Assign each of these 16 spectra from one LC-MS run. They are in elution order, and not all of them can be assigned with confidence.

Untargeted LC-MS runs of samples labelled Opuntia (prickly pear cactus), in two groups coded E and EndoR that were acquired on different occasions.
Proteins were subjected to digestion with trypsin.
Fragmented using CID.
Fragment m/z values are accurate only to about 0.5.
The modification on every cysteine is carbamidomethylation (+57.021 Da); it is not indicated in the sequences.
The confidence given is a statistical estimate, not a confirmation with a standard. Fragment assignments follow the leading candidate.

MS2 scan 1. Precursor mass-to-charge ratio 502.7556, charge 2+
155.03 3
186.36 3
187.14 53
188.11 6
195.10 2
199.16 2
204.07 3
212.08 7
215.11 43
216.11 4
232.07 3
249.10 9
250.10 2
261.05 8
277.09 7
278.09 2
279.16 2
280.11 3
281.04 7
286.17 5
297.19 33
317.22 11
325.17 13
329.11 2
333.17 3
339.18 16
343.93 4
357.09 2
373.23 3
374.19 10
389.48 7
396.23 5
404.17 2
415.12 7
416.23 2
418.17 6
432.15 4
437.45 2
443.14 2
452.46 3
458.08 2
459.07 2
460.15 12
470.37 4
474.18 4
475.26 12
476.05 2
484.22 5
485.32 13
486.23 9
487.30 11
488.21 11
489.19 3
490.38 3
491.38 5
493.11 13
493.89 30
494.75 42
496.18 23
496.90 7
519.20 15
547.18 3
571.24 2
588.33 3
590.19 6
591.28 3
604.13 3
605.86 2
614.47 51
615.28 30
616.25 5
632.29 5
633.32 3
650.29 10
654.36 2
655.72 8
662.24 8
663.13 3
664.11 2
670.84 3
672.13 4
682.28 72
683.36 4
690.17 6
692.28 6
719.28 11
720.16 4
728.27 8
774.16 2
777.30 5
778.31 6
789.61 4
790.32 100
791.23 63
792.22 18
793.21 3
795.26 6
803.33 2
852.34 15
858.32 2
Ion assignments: y2+ = 333.17 | y3+ = 404.17 | y4+ = 475.26 | y5+ = 590.19 | y6+ = 719.28 | y7+ = 790.32 | b2+ = 215.11 | b3+ = 286.17 | b4+ = 415.12 | b8+ = 858.32 | b7-H2O+ = 654.36 | a2+ = 187.14 | p-H2O++ = 493.89 | b4+ isotope = 416.23 | y5+ isotope = 591.28 | y6+ isotope = 720.16 | y7+ isotope = 791.23
Call: TLAEDAAWK
How sure: 0.90
Other contenders: none close
Matched intensity: 34% | Bond coverage: 7 of 8 | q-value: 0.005

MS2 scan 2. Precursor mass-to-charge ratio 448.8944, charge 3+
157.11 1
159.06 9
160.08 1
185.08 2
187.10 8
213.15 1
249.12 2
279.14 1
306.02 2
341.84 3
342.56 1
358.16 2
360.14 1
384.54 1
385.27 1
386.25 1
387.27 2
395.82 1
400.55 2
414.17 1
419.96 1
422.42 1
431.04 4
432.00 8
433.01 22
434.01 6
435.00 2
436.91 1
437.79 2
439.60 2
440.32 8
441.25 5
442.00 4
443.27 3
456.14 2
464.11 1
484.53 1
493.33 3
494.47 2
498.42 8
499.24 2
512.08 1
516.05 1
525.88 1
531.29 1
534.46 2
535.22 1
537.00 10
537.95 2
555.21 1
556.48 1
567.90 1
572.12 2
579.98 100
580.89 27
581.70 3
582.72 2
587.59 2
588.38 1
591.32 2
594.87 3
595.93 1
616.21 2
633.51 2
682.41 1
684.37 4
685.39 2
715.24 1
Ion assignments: none made
Call: none found

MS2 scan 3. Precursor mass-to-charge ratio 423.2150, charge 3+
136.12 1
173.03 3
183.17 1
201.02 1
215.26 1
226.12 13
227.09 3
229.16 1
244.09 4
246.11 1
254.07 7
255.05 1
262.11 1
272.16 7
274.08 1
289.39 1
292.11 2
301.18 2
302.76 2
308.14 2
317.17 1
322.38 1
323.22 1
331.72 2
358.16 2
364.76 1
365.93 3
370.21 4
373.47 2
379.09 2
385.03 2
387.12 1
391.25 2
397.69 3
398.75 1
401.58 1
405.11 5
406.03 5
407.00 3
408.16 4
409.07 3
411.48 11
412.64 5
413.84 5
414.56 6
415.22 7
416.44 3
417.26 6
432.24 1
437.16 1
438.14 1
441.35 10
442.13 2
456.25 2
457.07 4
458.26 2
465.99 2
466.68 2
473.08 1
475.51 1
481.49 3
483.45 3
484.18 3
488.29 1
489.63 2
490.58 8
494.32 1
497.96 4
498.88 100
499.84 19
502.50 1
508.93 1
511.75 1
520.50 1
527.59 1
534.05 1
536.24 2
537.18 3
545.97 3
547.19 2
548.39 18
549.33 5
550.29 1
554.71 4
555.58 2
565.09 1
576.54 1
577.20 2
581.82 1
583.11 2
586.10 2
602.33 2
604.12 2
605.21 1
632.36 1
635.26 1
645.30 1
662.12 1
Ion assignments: none made
Call: not identified

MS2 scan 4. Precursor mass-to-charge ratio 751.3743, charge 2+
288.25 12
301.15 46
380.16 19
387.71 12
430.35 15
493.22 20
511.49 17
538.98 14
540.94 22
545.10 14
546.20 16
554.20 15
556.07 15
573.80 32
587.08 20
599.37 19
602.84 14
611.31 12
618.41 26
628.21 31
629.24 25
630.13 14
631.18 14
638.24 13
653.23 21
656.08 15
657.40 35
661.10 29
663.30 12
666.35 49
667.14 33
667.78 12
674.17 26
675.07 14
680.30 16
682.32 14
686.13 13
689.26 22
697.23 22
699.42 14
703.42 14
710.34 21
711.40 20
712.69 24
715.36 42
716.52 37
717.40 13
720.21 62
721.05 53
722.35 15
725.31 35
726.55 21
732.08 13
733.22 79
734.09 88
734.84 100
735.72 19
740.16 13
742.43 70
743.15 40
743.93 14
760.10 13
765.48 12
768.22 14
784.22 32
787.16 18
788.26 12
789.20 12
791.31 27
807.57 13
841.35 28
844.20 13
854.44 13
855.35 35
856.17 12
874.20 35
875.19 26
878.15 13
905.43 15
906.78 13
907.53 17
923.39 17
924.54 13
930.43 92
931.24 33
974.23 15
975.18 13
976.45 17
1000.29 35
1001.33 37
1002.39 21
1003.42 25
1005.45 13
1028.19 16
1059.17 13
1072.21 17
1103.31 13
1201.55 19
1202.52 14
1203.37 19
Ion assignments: y3+ = 301.15 | y4+ = 430.35 | y5+ = 545.10 | y6+ = 674.17 | y7+ = 787.16 | y8+ = 874.20 | y10+ = 1103.31 | y12++ = 666.35 | b6+ = 628.21 | b7+ = 715.36 | b11+ = 1201.55 | b6-NH3+ = 611.31 | b7-H2O+ = 697.23 | p-H2O++ = 742.43 | y6+ isotope = 675.07 | y7+ isotope = 788.26 | b11+ isotope = 1202.52
Call: VALDTQSLEDEPGK
How sure: 0.98
Other contenders: none close
Matched intensity: 19% | Bond coverage: 8 of 13 | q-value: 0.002

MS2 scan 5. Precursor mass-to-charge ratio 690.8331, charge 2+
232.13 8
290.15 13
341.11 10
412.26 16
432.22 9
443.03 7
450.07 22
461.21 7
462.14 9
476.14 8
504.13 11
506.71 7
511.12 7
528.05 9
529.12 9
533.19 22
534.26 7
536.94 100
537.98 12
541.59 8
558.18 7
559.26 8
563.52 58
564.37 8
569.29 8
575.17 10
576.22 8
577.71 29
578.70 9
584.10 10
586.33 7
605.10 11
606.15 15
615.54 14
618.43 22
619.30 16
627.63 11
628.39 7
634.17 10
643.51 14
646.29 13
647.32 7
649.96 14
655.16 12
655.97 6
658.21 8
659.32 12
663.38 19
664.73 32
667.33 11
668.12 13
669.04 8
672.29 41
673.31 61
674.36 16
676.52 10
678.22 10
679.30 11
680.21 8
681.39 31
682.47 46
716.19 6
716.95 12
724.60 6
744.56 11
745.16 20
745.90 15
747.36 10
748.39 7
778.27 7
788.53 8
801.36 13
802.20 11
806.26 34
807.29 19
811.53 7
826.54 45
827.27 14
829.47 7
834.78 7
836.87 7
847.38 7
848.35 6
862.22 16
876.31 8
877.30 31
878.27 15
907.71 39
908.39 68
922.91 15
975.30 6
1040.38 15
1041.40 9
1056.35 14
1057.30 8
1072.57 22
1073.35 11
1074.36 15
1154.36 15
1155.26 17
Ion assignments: y2+ = 290.15 | y3+ = 450.07 | y6+ = 806.26 | y7+ = 877.30 | y8+ = 1040.38 | y9+ = 1154.36 | y9++ = 577.71 | y10++ = 634.17 | b3+ = 341.11 | b4+ = 504.13 | b5+ = 575.17 | b5-NH3+ = 558.18 | b6-NH3+ = 672.29 | b7-NH3+ = 801.36 | b9-NH3+ = 1074.36 | a4+ = 476.14 | p-H2O++ = 681.39 | y6+ isotope = 807.29 | y7+ isotope = 878.27 | y8+ isotope = 1041.40
Call: ILNYANELCDR
How sure: 0.99
Other contenders: none close
Matched intensity: 23% | Bond coverage: 7 of 10 | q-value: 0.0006

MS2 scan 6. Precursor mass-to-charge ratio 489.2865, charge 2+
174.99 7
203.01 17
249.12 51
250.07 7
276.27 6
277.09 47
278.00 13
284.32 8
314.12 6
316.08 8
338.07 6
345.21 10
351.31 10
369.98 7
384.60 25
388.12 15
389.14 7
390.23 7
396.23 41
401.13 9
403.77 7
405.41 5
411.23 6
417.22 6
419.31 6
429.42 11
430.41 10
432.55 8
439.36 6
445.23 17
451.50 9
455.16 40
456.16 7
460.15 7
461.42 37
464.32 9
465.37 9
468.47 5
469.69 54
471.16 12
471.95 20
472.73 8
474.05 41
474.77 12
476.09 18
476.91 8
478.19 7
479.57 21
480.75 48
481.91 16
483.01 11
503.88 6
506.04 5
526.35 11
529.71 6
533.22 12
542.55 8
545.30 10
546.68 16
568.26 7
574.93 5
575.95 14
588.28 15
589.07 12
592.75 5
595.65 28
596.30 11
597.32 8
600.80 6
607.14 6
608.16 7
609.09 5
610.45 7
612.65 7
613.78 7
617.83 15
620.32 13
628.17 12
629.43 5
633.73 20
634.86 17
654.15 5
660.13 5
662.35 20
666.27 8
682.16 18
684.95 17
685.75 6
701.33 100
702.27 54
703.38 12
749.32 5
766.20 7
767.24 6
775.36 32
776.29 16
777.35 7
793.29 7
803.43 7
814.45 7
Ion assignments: y4+ = 460.15 | y5+ = 588.28 | y6+ = 701.33 | y6++ = 351.31 | b2+ = 277.09 | a2+ = 249.12
Call: YLLQAIEK
How sure: 0.75
Other contenders: none of these (0.25)

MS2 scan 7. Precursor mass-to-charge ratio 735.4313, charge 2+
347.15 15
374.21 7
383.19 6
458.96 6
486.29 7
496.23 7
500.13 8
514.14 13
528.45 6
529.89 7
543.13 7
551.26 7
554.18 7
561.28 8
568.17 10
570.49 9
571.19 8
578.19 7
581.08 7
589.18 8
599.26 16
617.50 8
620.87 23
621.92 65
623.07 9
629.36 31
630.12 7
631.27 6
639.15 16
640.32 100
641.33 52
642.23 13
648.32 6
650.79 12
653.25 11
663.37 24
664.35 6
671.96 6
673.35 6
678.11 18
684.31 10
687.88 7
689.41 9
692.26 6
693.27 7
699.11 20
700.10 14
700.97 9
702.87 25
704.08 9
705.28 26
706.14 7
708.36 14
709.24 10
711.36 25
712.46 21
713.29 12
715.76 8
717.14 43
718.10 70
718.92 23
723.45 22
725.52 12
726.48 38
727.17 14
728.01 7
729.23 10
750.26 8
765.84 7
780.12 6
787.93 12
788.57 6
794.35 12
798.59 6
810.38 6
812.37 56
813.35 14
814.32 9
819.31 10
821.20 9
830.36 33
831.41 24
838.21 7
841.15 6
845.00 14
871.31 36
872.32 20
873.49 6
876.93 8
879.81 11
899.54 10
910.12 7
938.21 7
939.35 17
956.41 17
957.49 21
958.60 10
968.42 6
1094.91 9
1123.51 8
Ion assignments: y3+ = 347.15 | y6+ = 640.32 | y7+ = 711.36 | y8+ = 812.37 | y9+ = 899.54 | y10+ = 956.41 | b5+ = 514.14 | b6+ = 571.19 | b9+ = 830.36 | b12+ = 1123.51 | y7-H2O+ = 693.27 | y8-H2O+ = 794.35 | b4-H2O+ = 383.19 | b5-H2O+ = 496.23 | a5+ = 486.29 | p-H2O++ = 726.48 | y6+ isotope = 641.33 | y8+ isotope = 813.35
Call: VTTVLGSTAPPVTVK
How sure: 0.99
Other contenders: none close
Matched intensity: 28% | Bond coverage: 6 of 14 | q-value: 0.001

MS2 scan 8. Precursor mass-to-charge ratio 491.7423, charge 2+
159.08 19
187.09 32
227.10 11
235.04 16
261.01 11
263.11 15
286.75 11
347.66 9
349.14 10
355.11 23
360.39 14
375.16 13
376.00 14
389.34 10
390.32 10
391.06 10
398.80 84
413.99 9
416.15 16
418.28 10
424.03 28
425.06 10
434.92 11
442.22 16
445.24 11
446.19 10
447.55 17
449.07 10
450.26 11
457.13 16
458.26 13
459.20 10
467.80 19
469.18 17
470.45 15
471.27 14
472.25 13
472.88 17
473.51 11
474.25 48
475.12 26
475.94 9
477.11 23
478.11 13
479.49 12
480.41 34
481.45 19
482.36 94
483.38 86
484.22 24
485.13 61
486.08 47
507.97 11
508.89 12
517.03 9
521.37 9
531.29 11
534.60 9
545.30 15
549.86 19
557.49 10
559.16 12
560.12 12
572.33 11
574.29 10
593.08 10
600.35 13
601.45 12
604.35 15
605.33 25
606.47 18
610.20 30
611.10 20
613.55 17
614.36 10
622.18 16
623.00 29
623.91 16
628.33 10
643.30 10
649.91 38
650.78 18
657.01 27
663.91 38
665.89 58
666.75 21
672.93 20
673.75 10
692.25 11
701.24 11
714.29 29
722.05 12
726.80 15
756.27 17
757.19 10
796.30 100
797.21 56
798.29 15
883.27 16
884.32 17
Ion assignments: y2+ = 261.01 | y3+ = 424.03 | y4+ = 610.20 | y5+ = 796.30 | y5++ = 398.80 | y6+ = 883.27 | b2+ = 187.09 | b4+ = 559.16 | b3-H2O+ = 355.11 | p-H2O++ = 482.36 | y3+ isotope = 425.06 | y5+ isotope = 797.21
Call: VSWWYNK
How sure: 0.60
Other contenders: none of these (0.40)

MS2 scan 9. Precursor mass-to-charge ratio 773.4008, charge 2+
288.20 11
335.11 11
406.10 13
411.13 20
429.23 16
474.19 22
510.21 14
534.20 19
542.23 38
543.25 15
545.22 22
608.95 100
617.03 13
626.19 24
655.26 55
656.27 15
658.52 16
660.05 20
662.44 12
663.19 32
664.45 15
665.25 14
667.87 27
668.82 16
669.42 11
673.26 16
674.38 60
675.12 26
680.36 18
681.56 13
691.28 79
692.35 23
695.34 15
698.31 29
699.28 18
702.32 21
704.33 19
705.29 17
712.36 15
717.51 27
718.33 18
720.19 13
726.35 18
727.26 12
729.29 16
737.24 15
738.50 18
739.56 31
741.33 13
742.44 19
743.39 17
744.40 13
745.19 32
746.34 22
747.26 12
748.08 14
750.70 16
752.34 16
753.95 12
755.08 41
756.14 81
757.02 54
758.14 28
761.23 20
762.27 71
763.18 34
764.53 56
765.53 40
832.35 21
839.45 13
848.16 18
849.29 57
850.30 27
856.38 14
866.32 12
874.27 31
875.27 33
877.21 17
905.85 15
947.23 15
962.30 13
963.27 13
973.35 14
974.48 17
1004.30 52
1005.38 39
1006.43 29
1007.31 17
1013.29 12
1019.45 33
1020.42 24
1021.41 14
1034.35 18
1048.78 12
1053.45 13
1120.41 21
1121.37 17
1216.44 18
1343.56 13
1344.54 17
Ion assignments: none made
Call: no peptide assigned

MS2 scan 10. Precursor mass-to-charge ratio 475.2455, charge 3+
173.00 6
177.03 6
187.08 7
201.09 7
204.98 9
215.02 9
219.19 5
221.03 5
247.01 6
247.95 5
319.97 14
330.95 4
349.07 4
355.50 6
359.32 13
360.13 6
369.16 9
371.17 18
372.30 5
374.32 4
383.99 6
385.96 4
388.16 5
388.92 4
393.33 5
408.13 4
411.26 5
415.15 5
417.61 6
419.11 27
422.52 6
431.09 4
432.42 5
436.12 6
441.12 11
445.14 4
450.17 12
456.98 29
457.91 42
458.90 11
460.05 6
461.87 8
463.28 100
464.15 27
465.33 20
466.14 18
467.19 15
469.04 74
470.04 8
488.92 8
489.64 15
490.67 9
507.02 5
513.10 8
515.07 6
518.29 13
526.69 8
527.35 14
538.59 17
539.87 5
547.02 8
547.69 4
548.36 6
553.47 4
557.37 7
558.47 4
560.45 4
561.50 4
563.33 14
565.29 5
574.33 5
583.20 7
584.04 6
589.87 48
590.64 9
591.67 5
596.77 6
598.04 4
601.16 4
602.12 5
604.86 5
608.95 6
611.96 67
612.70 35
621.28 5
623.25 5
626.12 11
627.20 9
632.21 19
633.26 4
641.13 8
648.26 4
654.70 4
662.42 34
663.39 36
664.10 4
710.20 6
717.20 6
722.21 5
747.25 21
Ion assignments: none made
Call: unidentified

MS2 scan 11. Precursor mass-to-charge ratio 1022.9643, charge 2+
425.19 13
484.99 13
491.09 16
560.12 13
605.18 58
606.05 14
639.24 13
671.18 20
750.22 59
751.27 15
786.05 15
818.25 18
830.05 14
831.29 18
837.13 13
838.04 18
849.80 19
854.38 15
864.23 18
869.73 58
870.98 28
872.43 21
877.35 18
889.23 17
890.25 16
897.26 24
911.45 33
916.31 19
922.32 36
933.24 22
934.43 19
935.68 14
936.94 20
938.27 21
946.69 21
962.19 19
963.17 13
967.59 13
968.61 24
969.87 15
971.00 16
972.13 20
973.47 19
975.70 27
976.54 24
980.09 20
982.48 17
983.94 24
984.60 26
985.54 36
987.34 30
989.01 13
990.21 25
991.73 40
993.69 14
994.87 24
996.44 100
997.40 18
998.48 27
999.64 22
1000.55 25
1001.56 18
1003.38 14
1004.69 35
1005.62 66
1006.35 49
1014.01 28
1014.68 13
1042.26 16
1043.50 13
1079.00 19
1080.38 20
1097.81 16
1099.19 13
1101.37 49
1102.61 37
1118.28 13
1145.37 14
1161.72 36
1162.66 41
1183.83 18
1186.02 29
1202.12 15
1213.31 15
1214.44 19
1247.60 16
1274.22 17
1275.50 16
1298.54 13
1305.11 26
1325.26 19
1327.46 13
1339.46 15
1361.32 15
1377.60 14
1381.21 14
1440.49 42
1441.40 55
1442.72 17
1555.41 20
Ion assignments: y5+ = 639.24 | y7+ = 897.26 | y9+ = 1101.37 | y10+ = 1214.44 | y12+ = 1440.49 | y16++ = 967.59 | b4+ = 491.09 | b5+ = 605.18 | b7+ = 831.29 | p-H2O++ = 1014.01 | b5+ isotope = 606.05
Call: (-17.03)-QLHENPELGFEEFETSR
How sure: 0.80
Other contenders: none of these (0.20)

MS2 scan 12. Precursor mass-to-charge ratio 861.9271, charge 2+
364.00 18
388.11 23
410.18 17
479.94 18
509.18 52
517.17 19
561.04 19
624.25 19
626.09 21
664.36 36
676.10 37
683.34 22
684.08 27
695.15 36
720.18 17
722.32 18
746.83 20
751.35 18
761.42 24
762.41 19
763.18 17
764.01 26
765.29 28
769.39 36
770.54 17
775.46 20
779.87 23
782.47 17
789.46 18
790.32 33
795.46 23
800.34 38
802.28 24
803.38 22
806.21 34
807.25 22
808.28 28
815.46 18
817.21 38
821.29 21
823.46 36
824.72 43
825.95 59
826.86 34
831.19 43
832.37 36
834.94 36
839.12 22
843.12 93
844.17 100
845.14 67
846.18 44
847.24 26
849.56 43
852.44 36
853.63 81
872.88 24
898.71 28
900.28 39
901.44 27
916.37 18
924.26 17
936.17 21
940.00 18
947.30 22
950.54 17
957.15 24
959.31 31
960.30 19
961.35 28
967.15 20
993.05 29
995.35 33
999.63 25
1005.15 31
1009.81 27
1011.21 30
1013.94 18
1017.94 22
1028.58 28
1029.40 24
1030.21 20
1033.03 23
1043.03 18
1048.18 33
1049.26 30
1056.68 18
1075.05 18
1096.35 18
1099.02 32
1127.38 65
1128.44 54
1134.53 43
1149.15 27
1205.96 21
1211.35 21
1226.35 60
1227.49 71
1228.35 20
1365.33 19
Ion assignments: y4+ = 509.18 | y5+ = 624.25 | y7+ = 900.28 | y9+ = 1127.38 | y10+ = 1226.35 | b6+ = 695.15 | b7+ = 823.46 | p-NH3++ = 853.63 | y7+ isotope = 901.44 | y9+ isotope = 1128.44
Call: WPNVVVQFEDFQSK
How sure: 0.90
Other contenders: none close
Matched intensity: 16% | Bond coverage: 6 of 13 | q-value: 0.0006

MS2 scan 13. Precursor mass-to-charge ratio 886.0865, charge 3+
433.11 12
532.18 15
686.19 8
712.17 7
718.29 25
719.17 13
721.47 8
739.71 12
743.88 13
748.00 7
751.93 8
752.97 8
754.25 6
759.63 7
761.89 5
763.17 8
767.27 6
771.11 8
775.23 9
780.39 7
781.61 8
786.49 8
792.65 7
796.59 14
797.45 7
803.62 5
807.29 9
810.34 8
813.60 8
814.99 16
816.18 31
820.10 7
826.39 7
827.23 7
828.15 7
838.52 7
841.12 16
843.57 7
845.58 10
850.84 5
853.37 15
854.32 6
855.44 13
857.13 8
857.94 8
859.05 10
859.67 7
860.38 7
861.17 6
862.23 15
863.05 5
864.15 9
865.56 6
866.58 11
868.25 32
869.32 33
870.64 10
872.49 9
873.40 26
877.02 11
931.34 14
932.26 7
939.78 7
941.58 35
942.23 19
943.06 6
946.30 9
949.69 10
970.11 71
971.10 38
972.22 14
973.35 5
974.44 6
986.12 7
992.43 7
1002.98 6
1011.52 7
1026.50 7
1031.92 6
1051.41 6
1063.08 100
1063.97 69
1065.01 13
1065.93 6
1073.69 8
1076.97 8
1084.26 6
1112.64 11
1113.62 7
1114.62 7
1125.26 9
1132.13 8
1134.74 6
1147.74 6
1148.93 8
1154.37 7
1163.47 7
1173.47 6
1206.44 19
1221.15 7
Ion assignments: y14++ = 814.99 | y18++ = 970.11 | y19++ = 1063.08 | y20++ = 1112.64 | b4+ = 433.11 | b5+ = 532.18 | b6+ = 718.29 | b8+ = 872.49 | b15++ = 855.44 | y7+ or b7+ = 775.23 | y17++ or b17++ = 941.58 | b6+ isotope = 719.17
Call: FVDAVWGPVGSFNWFATHGTSMSR
How sure: 0.90
Other contenders: none close
Matched intensity: 27% | Bond coverage: 6 of 23 | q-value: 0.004

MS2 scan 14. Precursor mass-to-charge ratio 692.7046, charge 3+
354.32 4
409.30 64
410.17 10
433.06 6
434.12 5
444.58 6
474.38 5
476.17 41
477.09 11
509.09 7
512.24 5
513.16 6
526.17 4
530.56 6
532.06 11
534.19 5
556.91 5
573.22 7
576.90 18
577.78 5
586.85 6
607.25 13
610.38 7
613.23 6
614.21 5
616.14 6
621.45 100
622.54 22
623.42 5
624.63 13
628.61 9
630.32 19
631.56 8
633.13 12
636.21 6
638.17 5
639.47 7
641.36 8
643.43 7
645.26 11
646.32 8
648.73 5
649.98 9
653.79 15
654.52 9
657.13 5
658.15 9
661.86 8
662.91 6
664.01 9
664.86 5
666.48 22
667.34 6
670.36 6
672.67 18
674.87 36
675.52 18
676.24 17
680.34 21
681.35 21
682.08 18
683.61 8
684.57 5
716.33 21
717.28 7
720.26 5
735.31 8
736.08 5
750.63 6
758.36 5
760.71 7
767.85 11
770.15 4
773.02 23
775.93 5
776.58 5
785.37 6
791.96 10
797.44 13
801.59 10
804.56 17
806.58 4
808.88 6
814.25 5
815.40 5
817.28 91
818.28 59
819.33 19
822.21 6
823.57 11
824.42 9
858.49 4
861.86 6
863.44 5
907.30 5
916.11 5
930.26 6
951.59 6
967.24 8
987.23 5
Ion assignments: y4+ = 476.17 | y5+ = 607.25 | y6+ = 720.26 | y7+ = 817.28 | y7++ = 409.30 | y15++ = 773.02 | b4+ = 433.06 | b6+ = 645.26 | b13++ = 630.32 | b15++ = 735.31 | b13-H2O++ = 621.45 | b16-H2O++ = 791.96 | y10++ or b5+ = 532.06 | b7+ or y14++ = 716.33 | y4+ isotope = 477.09 | y7+ isotope = 818.28
Call: AFDVVLANLASSAPLMPGFR
How sure: 0.99
Other contenders: none close
Matched intensity: 41% | Bond coverage: 7 of 19 | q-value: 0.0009

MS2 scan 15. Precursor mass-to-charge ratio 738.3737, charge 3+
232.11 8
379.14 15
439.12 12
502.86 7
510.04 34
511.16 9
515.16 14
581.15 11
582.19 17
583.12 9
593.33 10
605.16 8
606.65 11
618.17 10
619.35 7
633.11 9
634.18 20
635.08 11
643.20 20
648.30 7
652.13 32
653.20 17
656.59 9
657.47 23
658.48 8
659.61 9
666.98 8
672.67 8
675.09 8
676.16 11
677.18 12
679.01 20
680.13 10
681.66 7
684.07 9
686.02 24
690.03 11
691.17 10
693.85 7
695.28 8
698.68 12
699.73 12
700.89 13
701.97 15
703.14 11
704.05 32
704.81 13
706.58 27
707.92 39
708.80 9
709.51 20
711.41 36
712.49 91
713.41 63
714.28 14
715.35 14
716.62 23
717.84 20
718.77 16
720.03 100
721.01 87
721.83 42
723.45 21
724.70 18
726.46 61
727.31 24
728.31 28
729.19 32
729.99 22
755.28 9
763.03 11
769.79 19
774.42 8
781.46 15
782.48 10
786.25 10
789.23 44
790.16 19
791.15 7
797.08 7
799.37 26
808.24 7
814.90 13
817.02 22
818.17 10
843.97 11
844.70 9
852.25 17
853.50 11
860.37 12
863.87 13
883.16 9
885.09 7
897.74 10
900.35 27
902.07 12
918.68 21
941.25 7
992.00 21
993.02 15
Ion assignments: y2+ = 232.11 | y3+ = 379.14 | y4+ = 510.04 | y5+ = 581.15 | y6+ = 652.13 | y7+ = 799.37 | y8+ = 900.35 | y13++ = 712.49 | b6+ = 676.16 | b7+ = 789.23 | b11++ = 593.33 | b12++ = 657.47 | b13++ = 707.92 | b14++ = 781.46 | b16++ = 852.25 | b15++ or y15-H2O++ = 817.02 | y4+ isotope = 511.16 | y6+ isotope = 653.20 | b7+ isotope = 790.16
Call: DKDGFLLPADLQTFAAMFGR
How sure: 0.99
Other contenders: none close
Matched intensity: 25% | Bond coverage: 10 of 19 | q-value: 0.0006

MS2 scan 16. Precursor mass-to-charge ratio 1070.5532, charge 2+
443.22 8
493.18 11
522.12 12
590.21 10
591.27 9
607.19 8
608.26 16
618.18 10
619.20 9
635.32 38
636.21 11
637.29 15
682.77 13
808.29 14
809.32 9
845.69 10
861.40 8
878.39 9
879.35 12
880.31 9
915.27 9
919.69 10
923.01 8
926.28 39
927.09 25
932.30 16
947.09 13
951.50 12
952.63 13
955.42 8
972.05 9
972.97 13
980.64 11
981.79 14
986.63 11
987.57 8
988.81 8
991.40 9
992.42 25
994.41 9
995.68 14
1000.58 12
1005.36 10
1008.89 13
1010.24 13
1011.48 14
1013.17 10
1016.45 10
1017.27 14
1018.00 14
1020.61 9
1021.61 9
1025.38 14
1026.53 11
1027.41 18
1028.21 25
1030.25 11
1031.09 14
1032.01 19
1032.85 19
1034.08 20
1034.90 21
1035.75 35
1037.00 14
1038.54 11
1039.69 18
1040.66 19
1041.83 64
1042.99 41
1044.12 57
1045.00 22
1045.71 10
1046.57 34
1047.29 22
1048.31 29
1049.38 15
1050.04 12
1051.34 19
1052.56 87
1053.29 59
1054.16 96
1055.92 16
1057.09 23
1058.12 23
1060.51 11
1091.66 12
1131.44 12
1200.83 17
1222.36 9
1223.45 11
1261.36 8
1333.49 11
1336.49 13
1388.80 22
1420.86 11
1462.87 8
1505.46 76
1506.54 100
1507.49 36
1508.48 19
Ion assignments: y4+ = 493.18 | y5+ = 608.26 | y7+ = 808.29 | y8+ = 879.35 | y9+ = 992.42 | y10+ = 1091.66 | y11+ = 1222.36 | y14+ = 1505.46 | b4+ = 522.12 | b5+ = 635.32 | y5-H2O+ = 590.21 | y8-H2O+ = 861.40 | b5-NH3+ = 618.18 | b10-NH3+ = 1131.44 | b5+ isotope = 636.21 | y7+ isotope = 809.32
Call: FFNLLPGEMVLASLDGFNR
How sure: 0.65
Other contenders: none of these (0.35)